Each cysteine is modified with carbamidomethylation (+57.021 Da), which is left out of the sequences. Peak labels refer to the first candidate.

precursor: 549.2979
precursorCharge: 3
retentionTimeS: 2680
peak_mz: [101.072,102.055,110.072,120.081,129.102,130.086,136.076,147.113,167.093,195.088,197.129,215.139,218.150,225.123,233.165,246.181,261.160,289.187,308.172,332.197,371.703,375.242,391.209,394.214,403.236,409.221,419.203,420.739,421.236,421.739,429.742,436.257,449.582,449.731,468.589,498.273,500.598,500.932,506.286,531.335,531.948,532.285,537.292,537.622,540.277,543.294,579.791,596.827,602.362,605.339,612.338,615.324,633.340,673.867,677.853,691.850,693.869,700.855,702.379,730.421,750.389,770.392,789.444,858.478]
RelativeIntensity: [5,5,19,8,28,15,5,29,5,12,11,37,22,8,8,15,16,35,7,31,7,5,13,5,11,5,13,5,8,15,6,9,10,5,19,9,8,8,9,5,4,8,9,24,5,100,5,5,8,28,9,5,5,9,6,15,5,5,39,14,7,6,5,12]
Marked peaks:
y1 147.113
y2 246.181
y5 602.362
y6 730.421
y7 858.478
y7++ 429.742
y8++ 498.273
y10++ 605.339
y11++ 673.867
y11+++ 449.582
y12++ 702.379
y12+++ 468.589
y13+++ 506.286
b12++ 700.855
b13++ 750.389
y1-H2O 129.102
y1-NH3 130.086
y7-H2O++ 420.739
y10-NH3++ 596.827
y12-NH3++ 693.869
b2-H2O 225.123
b4-H2O 419.203
b5-H2O 532.285
b6-H2O 633.340
b7-H2O 770.392
b8-H2O++ 449.731
b12-H2O++ 691.850
a1 102.055
a2 215.139
p-H2O+++ 543.294
int. GH-CO 167.093
int. GH 195.088
int. LGH 308.172
int. GHLT 409.221
Imm-Q 101.072
Imm-H 110.072
Assignment: ELGHLTHQQAREVK, probability 99%
Modifications: none; Precursor error: +1.4 ppm; Share of listed intensity explained: 64%; Source protein: Endoplasmic reticulum transmembrane helix translocase (ATP13A1, Q9HD20); Residues: 692-705; Taxon: Homo sapiens; Precursor neutral mass: 1644.872 Da; Order taken from the database: L5-T6, A10-E12

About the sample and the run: Source organism: Homo sapiens. Experimental condition: method: Q Exactive, LC-MS/MS. Proteins were subjected to digestion with trypsin. For these spectra the fragmentation method was HCD.